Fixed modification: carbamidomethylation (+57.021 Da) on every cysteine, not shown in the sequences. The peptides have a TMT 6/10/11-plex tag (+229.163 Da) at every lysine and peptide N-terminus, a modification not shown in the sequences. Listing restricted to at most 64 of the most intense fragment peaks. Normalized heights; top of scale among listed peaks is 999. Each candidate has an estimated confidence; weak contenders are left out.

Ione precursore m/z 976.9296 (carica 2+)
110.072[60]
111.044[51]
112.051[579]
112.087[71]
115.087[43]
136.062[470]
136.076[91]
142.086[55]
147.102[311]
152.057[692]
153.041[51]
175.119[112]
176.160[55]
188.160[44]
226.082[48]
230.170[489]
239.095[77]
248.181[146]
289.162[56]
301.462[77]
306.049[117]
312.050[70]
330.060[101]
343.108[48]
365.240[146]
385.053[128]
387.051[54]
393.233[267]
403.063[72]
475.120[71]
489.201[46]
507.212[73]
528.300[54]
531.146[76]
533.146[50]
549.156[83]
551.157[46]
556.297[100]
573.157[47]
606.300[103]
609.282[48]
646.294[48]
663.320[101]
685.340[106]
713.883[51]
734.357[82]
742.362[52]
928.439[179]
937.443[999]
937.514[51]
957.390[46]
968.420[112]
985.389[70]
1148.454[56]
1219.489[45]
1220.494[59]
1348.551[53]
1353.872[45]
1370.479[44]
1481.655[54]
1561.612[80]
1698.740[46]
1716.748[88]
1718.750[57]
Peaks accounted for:
175.119 y1 +R
289.162 y3 +GG
606.300 y6 +PGY
663.320 y7 +G
734.357 y8 +A
393.233 b1 +Y
556.297 b2 +Y
685.340 b3 +E
742.362 b4 +G
985.389 b5 +Y(+79.97)
1148.454 b6 +Y
1219.489 b7 +A
646.294 y7-NH3
365.240 a1
528.300 a2
957.390 a5
968.420 p-NH3++
112.087 imm. R-NH3
136.076 imm. Y
230.170 intact tag
1220.494 b7 isotope
Sequence: YYEGY(+79.97)YAAGPGYGGR (confidence 0.95)
Modified residues: phosphorylation on Y5
Calculated mass: 1951.8345 Da
Mass error: +5.2 ppm
Backbone bonds with an ion: 11 of 14
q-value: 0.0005
Source protein: Lipoma-preferred partner (LPP, Q93052)
Residues: 296-310
Neutral mass: 1951.845 Da
Order not shown by the fragments: P10-Y12

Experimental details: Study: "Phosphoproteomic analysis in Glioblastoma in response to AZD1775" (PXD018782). Organism of origin: Homo sapiens. Sample conditions: strain: patient-derived xenograft line GBM22; material: glioblastoma xenograft tumour tissue; health: glioblastoma; method: TMT6plex labelling. Enzyme: trypsin. Fragmentation technique: HCD.